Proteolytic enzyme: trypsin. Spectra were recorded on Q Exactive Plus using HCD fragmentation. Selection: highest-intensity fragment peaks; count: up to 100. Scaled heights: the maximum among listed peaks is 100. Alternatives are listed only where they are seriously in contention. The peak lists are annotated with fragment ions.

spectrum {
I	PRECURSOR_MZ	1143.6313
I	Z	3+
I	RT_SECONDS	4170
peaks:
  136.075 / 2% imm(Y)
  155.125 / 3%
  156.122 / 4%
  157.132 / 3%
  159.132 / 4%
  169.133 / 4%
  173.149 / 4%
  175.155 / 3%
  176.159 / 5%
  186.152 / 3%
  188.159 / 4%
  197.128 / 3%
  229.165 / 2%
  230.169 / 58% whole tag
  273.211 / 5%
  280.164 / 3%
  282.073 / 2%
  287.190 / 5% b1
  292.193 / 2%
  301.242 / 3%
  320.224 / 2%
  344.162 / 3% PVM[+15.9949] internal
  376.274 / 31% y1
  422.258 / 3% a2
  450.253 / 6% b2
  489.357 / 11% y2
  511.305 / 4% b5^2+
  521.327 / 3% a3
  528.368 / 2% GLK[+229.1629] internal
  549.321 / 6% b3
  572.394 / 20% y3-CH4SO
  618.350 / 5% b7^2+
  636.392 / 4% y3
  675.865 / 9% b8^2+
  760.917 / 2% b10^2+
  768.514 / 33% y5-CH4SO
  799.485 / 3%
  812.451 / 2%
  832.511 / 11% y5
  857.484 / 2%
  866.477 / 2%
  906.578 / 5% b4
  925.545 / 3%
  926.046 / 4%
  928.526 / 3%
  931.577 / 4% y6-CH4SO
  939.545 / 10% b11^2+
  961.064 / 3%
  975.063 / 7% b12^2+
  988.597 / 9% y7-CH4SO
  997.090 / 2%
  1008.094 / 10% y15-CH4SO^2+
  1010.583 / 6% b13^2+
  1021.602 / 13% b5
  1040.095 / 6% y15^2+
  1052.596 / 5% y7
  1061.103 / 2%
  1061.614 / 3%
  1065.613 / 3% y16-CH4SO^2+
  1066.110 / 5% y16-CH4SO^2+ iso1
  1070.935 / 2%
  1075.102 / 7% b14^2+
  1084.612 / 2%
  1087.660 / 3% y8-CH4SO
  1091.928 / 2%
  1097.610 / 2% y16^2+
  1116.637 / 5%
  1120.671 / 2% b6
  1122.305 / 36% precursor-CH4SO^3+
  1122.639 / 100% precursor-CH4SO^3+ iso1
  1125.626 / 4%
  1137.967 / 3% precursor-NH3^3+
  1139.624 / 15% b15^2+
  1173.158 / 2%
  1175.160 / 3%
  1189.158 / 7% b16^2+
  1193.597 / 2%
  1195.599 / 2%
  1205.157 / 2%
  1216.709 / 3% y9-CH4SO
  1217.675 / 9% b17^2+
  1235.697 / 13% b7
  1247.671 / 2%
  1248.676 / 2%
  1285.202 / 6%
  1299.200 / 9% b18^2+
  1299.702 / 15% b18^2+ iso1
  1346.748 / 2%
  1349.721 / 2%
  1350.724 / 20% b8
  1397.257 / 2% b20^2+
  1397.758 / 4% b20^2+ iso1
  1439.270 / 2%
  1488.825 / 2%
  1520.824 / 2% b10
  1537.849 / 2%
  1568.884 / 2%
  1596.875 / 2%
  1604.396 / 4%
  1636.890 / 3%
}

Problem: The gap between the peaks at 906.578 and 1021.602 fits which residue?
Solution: The spacing comes out at 115.024. That corresponds to aspartate (D), residue mass 115.027.

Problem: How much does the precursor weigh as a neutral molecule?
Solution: M = (m/z − 1.00728) × 3 = 3427.872 Da.

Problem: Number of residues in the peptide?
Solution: The peptide is 23 residues long.

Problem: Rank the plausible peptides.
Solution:
  [+229.1629]-GYVK[+229.1629]DVDDGLK[+229.1629]AAEEVGYPVM[+15.9949]IK[+229.1629] (prob. 0.90)

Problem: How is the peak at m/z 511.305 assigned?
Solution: The peak at m/z 511.305 is b5^2+: the first 5 residues (GYVKD), charge 2+.

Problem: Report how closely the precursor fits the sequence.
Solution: The deviation from the calculated m/z of 1143.6434 is -10.6 ppm.

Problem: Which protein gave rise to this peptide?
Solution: Acetyl-CoA carboxylase 1 (Acaca, Q5SWU9), residues 288 to 310.

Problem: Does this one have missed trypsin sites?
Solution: 2, after K4 and K11.